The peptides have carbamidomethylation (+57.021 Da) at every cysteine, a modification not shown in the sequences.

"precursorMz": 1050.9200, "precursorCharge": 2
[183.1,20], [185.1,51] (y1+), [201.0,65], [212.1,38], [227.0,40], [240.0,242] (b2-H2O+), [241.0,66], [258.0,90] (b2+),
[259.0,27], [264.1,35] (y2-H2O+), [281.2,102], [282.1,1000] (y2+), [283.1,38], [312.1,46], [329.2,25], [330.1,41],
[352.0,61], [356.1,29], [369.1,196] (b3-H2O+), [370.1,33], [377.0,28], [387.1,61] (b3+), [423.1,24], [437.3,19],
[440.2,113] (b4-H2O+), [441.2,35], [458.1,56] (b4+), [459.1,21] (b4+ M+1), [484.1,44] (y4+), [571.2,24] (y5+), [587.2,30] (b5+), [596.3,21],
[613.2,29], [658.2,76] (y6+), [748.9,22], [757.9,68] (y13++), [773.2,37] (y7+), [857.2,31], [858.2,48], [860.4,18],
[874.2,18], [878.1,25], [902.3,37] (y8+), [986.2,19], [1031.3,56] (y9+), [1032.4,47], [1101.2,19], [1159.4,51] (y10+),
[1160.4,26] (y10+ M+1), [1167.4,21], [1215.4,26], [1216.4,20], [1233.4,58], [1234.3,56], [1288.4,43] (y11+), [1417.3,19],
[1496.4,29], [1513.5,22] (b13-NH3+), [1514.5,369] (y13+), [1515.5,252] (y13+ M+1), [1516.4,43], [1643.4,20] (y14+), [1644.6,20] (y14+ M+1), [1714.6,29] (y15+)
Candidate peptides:
- EQEAEPEEQEEDSSSDPR[Label:13C(6)15N(4)], almost certain
Elemental formula: C75[13C]6H123N19[15N]4O42
Precursor mass error: -1.1 ppm
Matched intensity: 70%
Bonds covered: 14 of 17
Taxon: Homo sapiens
Precursor neutral mass: 2099.825 Da
Order not shown by the fragments: E1-Q2, P6-E7, S15-D16

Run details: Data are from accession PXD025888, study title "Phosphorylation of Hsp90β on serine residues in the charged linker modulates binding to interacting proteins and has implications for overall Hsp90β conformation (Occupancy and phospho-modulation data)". The origin of the sample is Homo sapiens. What were the spectra measured on? Orbitrap Fusion. Fragments were measured at unit resolution, so match them within 0.5 m/z.